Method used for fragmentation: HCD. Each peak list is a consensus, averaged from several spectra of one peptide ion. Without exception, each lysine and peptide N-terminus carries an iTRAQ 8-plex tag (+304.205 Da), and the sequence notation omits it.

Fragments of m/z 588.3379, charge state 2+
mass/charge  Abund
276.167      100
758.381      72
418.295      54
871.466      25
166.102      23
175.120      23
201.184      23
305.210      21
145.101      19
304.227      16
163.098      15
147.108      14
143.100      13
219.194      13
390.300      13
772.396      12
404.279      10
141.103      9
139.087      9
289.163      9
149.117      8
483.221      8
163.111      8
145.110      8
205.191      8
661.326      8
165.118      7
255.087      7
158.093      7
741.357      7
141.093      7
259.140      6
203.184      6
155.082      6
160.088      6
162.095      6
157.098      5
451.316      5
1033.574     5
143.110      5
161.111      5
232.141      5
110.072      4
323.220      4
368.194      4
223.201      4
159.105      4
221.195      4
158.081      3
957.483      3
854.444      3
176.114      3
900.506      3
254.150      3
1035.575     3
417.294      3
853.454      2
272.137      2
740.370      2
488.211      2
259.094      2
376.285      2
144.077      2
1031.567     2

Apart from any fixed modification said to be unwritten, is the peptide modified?
No, none.

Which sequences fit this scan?
LPGVNDTR (0.99)

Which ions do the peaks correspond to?
175.12	y1
276.17	y2
661.33	y6
758.38	y7
418.30	b1
900.51	b6
158.09	y1-NH3
259.14	y2-NH3
488.21	y4-NH3
740.37	y7-H2O
741.36	y7-NH3
390.30	a1
155.08	int. PG
157.10	int. GV
254.15	int. PGV
368.19	int. PGVN
483.22	int. PGVND
305.21	whole tag